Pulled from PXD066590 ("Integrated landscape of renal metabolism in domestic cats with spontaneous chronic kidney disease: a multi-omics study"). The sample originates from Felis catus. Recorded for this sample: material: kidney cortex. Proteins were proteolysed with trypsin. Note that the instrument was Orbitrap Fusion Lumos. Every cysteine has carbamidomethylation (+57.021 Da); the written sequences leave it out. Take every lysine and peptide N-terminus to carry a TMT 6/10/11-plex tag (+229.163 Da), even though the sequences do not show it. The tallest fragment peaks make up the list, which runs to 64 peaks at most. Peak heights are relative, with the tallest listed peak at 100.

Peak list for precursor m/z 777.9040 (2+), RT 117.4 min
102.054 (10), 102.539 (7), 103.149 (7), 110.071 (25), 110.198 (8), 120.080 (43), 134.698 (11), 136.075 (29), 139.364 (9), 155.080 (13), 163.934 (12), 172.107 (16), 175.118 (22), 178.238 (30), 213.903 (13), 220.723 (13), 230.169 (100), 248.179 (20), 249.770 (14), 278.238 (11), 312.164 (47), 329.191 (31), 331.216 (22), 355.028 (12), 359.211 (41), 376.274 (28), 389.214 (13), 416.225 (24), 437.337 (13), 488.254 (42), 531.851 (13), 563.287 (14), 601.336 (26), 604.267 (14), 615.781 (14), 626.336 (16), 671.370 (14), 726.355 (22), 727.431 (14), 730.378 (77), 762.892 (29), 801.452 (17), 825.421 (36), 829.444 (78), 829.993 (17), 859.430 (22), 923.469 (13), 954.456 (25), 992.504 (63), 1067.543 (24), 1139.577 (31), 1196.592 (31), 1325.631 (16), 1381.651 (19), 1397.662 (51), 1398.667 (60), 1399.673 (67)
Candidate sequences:
1. EELEVYFSPGR (confidence 99%)
Chemical formula: C68[13C]4H108N15[15N]O22
Monoisotopic mass: 1553.7929 Da
Matched intensity: 57%
Bond coverage: 9 of 10
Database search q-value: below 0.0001
Stretches of unproven order: P9-G10
Labelled peaks:
230.17	cleaved tag
829.44	b5
730.38	b4
992.50	b6
312.16	y3-NH3
120.08	immonium F
488.25	b2
359.21	b1
825.42	y7
1196.59	y10
329.19	y3
1139.58	b7
136.08	immonium Y
601.34	b3
954.46	y8
416.23	y4
1067.54	y9
175.12	y1
726.36	y6
331.22	a1
801.45	a5
563.29	y5
155.08	internal-PG
102.05	immonium E